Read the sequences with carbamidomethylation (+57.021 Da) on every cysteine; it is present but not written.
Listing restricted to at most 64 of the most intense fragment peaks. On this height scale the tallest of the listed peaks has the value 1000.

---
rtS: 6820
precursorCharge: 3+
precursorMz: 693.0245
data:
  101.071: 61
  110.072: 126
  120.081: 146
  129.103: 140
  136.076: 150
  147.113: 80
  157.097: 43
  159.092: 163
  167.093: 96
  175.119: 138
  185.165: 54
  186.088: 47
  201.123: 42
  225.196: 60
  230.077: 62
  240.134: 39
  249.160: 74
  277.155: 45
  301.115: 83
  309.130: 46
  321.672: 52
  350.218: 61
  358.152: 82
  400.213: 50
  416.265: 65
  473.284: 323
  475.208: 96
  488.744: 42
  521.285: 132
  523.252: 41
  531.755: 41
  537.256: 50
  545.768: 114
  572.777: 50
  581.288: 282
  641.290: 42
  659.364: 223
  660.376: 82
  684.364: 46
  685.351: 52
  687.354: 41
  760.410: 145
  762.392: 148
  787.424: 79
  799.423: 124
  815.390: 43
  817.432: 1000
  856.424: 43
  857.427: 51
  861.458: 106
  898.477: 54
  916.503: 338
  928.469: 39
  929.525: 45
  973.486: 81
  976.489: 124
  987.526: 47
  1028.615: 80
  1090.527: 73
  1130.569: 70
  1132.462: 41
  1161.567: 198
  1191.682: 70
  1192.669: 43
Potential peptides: {"VIHGNPSGVDNAVGTWGGALR": "very strong, 99%"}
Modified residues: none
Chemical formula: C90H141N29O28
Organism: Gallus gallus
Order not fixed by the main ion series: V1-H3, G4-N5, P6-G8, G18-L20
Assignments:
y8	817.432
y9	916.503
y5	473.284
b12^2+	581.288
y6	659.364
b12	1161.567
Imm-W	159.092
b8	762.392
y7	760.410
internal GV-CO	129.103
y1	175.119
b5	521.285
Imm-H	110.072
y8-H2O	799.423
b10	976.489
b11^2+	545.768
b9	861.458
internal DNA	301.115
b11	1090.527
y4	416.265
internal DN	230.077
b3	350.218
a2	185.165
y6-NH3^2+	321.672
b11-NH3^2+	537.256
b12-NH3^2+	572.777
y8-H2O^2+	400.213
internal NA	186.088
internal HGN	309.130
internal GV	157.097
b10^2+	488.744
parent-NH3^3+	687.354

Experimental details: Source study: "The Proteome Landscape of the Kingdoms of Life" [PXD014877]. Recorded for this sample: organism: Gallus gallus; fraction: high-pH fraction 7. Proteolysis was carried out with trypsin. Spectra were acquired by HCD fragmentation; the instrument was Q Exactive.